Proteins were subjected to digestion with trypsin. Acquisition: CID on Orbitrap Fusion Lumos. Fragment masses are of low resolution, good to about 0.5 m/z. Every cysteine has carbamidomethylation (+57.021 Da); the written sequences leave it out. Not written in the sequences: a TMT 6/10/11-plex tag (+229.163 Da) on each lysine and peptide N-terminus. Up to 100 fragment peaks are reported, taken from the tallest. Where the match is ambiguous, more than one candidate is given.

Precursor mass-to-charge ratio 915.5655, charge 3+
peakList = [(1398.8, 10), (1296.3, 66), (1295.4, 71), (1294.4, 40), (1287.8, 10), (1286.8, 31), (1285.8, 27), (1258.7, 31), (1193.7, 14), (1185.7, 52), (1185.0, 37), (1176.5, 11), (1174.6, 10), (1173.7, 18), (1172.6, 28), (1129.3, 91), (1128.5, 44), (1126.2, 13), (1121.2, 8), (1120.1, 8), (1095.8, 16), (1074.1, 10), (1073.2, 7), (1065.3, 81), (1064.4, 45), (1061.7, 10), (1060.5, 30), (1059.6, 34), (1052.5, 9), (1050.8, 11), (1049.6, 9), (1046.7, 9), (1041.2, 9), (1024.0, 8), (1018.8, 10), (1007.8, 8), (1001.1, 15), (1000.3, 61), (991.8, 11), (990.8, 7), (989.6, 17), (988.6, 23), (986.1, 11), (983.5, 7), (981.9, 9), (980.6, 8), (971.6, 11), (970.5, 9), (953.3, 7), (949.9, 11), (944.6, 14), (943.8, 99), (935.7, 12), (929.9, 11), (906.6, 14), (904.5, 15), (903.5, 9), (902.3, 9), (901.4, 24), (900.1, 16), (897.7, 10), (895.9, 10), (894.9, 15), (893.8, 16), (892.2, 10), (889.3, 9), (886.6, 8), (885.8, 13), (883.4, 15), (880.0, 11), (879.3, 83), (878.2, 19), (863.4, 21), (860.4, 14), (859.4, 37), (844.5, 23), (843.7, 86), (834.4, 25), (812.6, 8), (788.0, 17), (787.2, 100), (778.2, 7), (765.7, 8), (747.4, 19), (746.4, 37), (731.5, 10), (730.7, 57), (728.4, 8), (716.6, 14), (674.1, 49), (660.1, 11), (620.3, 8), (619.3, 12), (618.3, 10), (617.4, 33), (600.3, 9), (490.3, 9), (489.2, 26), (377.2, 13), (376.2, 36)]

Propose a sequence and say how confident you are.
FLEQQNKILLAELEQLK (0.99)

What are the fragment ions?
787.2 b9^2
943.8 b12^2
843.7 b10^2
879.3 b11^2
1000.3 b13^2
730.7 b8^2
674.1 b7^2
1064.4 b14^2
1128.5 b15^2 or y15^2
1185.0 y16^2 or b16^2
746.4 y4
859.4 y5
376.2 y1
1059.6 y7
617.4 y3
1172.6 y8
1285.8 y9
489.2 y2
988.6 y6
1173.7 y8 iso1
860.4 y5 iso1
935.7 y12^2
619.3 b3
618.3 y3 iso1
1398.8 y10
600.3 y3-NH3
970.5 y6-H2O
728.4 y4-H2O